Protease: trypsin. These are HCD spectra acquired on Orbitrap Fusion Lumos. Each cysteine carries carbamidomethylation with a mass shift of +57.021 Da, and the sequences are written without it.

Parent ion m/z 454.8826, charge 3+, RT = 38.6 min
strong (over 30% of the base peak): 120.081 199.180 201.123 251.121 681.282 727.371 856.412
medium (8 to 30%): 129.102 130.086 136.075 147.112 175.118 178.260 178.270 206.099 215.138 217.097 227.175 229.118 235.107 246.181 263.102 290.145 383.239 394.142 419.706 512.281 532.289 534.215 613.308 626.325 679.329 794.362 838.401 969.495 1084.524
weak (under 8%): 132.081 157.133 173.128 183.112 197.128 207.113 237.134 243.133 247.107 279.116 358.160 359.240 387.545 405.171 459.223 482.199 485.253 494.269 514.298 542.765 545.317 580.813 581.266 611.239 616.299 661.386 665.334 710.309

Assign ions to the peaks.
120.081 is imm. F, 129.102 is y1-H2O, 130.086 is y1-NH3, 147.112 is y1, 246.181 is y2, 251.121 is a2, 279.116 is b2, 358.160 is DLE internal, 383.239 is y3, 394.142 is b3, 419.706 is y7-H2O++, 482.199 is TNEH internal, 485.253 is y8++, 494.269 is y4-H2O, 512.281 is y4, 542.765 is y9++, 616.299 is y10++, 626.325 is y5, 727.371 is y6, 838.401 is y7-H2O, 856.412 is y7, 969.495 is y8, 1084.524 is y9

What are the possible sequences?
- MFDLETNEHVK: confident
Probable second peptide in the scan: IIFEDDR, charge 2, m/z 454.23; its peaks: 175.118 is y1, 227.175 is b2, 290.145 is y2, 405.171 is y3, 534.215 is y4, 681.282 is y5, 794.362 is y6